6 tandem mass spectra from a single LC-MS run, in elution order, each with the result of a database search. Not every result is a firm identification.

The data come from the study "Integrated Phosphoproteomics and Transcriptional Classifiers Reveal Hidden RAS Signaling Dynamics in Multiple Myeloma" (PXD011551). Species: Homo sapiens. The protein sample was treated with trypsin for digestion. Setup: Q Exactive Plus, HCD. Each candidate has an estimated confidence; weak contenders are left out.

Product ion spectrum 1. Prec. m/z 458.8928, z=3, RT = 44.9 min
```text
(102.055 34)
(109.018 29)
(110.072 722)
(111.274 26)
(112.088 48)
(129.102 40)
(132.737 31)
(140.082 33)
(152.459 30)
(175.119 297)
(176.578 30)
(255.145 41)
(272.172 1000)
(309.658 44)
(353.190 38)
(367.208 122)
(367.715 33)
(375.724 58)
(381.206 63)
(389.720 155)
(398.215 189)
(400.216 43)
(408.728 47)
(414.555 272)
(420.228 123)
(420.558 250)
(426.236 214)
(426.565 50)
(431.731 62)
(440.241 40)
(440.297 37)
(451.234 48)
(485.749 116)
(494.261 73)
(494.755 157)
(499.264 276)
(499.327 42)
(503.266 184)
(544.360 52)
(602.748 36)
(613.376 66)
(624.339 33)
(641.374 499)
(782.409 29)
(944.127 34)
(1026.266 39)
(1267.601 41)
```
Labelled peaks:
175.119  y1
272.172  y2
440.297  b4
641.374  b6
389.720  b7++
440.241  b8++
255.145  y2-NH3
398.215  y4-H3PO4
499.264  y5-H3PO4
624.339  b6-NH3
381.206  b7-NH3++
431.731  b8-NH3++
503.266  b10-H3PO4++
613.376  a6
426.236  prec-H3PO4+++
110.072  immonium H
112.088  immonium R-NH3
First choice: RGLLSNHTGS[Phospho]PR - 0.99
Organism: Homo sapiens
Stretches of unproven order: R1-L4, S5-N6, G9-S10

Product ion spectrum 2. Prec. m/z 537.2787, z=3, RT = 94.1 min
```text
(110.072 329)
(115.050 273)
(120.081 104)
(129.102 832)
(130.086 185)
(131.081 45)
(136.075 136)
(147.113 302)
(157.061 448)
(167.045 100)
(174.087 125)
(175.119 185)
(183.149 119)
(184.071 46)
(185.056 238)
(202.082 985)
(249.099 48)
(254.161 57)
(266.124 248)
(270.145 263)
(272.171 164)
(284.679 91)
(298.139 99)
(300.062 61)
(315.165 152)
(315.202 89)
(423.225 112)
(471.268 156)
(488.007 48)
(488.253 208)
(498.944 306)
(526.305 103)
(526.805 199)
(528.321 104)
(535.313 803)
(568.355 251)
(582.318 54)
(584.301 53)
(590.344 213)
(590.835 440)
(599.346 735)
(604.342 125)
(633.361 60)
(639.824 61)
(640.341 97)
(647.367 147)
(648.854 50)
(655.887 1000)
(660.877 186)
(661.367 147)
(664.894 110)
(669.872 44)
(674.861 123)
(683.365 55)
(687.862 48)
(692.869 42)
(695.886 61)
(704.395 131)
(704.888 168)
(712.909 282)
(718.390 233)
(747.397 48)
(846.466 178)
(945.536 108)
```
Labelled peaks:
147.113  y1
315.202  y3
568.355  y5
284.679  y5++
584.301  y9++
202.082  b2
315.165  b3
129.102  y1-H2O
130.086  y1-NH3
535.313  y9-H3PO4++
599.346  y10-H3PO4++
639.824  y10-NH3++
655.887  y11-H3PO4++
712.909  y12-H3PO4++
184.071  b2-H2O
185.056  b2-NH3
298.139  b3-NH3
683.365  b12-H3PO4++
174.087  a2
254.161  internal PR
136.075  immonium Y
First choice: SNIQYRS[Phospho]LPRPAK - 0.99
Organism: Homo sapiens
Stretches of unproven order: S1-N2, Y5-L8, P9-R10, P11-A12

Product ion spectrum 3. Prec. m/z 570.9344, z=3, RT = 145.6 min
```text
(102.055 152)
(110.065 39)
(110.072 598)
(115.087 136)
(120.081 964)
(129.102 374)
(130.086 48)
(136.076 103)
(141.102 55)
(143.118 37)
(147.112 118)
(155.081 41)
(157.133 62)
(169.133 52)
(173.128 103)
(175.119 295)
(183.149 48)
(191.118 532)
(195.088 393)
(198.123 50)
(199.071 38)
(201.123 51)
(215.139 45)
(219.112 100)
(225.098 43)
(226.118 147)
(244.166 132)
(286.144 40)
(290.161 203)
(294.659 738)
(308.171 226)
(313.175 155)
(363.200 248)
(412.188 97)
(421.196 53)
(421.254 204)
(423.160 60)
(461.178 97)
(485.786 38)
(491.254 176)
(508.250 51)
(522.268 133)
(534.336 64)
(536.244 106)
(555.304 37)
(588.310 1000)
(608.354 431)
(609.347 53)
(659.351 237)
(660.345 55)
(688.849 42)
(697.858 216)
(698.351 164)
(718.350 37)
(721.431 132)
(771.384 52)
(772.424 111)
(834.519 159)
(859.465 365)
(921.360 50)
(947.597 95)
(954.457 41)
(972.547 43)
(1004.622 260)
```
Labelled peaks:
175.119  y1
363.200  y3
491.254  y4
588.310  y5
294.659  y5++
659.351  y6
772.424  y7
859.465  y8
972.547  y9
555.304  y10++
219.112  b2
286.144  y5-NH3++
697.858  y13-H3PO4++
771.384  y14-H3PO4++
921.360  b8-H2O
421.196  b8-H3PO4++
461.178  b8-H2O++
954.457  b9-H3PO4
191.118  a2
173.128  internal IS-CO
198.123  internal PQ-CO
201.123  internal IS
225.098  internal SH
226.118  internal PQ
102.055  immonium E
110.072  immonium H
120.081  immonium F
First choice: AFS[Phospho]ESHISLAPQSTR - 0.65; else AFSES[Phospho]HISLAPQSTR - 0.35
Organism: Homo sapiens

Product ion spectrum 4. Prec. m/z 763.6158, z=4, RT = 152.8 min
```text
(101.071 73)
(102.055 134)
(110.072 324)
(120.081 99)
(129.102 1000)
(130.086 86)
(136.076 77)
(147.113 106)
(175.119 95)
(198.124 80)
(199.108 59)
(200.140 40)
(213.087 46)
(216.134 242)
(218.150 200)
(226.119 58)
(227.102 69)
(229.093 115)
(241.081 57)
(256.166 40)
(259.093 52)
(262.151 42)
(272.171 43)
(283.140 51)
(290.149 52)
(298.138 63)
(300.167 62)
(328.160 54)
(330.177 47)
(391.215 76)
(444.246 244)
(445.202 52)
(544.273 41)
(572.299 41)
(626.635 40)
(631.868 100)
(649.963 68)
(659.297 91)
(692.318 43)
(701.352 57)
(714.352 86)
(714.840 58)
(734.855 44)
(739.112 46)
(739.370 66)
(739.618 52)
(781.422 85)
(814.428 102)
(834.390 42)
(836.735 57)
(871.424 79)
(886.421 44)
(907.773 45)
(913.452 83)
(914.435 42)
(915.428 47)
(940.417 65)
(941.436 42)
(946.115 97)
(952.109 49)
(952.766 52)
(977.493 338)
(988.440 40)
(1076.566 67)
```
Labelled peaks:
147.113  y1
218.150  y2
444.246  y4
572.299  y5
701.352  y6
814.428  y7
977.493  y8
1076.566  y9
886.421  y15++
836.735  y21+++
946.115  y24+++
216.134  b2
330.177  b3
445.202  b4
544.273  b5
834.390  b14++
988.440  b17++
659.297  b17+++
692.318  b18+++
129.102  y1-H2O
130.086  y1-NH3
200.140  y2-H2O
198.124  b2-H2O
199.108  b2-NH3
739.112  prec-H3PO4++++
226.119  internal QP
227.102  internal PE
298.138  internal PEA
101.071  immonium Q
102.055  immonium E
110.072  immonium H
136.076  immonium Y
First choice: SKNDVLS[Phospho]RSNVC[Carbamidomethyl]INGNHVYLEQPEAK - 0.50; else SKNDVLSRS[Phospho]NVC[Carbamidomethyl]INGNHVYLEQPEAK - 0.50
Organism: Homo sapiens

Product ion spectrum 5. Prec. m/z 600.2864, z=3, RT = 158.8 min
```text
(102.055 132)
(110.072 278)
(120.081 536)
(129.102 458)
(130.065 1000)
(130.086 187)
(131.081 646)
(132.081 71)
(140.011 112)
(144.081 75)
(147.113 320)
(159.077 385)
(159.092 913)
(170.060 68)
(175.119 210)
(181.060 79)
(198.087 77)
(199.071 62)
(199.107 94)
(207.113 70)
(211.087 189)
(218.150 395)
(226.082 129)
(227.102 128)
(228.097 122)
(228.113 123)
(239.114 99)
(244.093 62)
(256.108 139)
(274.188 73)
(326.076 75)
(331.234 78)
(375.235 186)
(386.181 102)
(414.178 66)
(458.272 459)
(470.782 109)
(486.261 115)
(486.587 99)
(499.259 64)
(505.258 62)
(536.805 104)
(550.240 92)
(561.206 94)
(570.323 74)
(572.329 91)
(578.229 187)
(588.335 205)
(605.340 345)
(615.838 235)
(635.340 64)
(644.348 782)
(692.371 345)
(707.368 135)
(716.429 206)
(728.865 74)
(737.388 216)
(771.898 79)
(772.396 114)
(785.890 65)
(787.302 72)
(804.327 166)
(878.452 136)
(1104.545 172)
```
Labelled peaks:
147.113  y1
218.150  y2
331.234  y3
588.335  y5
716.429  y6
536.805  y9++
615.838  y11++
644.348  y12++
737.388  y13++
159.077  b2
326.076  b3
129.102  y1-H2O
130.086  y1-NH3
570.323  y5-H2O
635.340  y12-H2O++
771.898  y14-H3PO4++
228.097  b3-H3PO4
414.178  b4-H3PO4
131.081  a2
244.093  internal DQ
102.055  immonium E
159.092  immonium W
772.396  y14-H3PO4++ M+1
First choice: SAS[Phospho]WGSADQLKEQIAK - 0.95
Organism: Homo sapiens
Stretches of unproven order: S1-A2, S6-A7, D8-L10, E12-Q13

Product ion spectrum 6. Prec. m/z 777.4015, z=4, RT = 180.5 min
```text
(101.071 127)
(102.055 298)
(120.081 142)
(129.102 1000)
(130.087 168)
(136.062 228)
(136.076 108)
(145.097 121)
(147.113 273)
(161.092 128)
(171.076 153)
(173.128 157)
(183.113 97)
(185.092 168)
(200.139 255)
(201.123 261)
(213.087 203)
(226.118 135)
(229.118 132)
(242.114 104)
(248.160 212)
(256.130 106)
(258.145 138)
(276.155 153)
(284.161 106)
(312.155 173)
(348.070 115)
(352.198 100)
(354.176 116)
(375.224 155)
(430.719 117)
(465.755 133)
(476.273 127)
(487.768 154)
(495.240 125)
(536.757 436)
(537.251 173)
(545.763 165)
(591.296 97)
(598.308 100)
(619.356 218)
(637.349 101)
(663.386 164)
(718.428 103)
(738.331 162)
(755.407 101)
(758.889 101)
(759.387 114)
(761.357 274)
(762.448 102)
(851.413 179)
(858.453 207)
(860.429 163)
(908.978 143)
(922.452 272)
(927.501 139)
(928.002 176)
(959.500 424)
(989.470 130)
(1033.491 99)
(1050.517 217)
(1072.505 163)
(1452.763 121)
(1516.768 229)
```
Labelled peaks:
147.113  y1
248.160  y2
476.273  y4
591.296  y5
738.331  y6
851.413  y7
922.452  y8
1050.517  y9
1516.768  y13
758.889  y13++
858.453  y15++
908.978  y16++
959.500  y17++
761.357  b7
860.429  b8
430.719  b8++
989.470  b9
495.240  b9++
545.763  b10++
129.102  y1-H2O
130.087  y1-NH3
1033.491  y9-NH3
1452.763  y13-CH4SO
927.501  y17-CH4SO++
171.076  b2-H3PO4
663.386  b7-H3PO4
762.448  b8-H3PO4
1072.505  b10-H2O
536.757  b10-H2O++
537.251  b10-NH3++
173.128  internal TV-CO
183.113  internal TV-H2O
200.139  internal AK
201.123  internal TV
226.118  internal PQ
229.118  internal VE
354.176  internal PQQ
101.071  immonium Q
102.055  immonium E
759.387  y13++ M+1
928.002  y17-CH4SO++ M+1
First choice: TS[Phospho]PKPAVVETVTTAKPQQIQALM[Oxidation]DEVTK - 0.85; else T[Phospho]SPKPAVVETVTTAKPQQIQALM[Oxidation]DEVTK - 0.10
Organism: Homo sapiens
Stretches of unproven order: T1-V7, A14-K15, P16-I19, E25-V26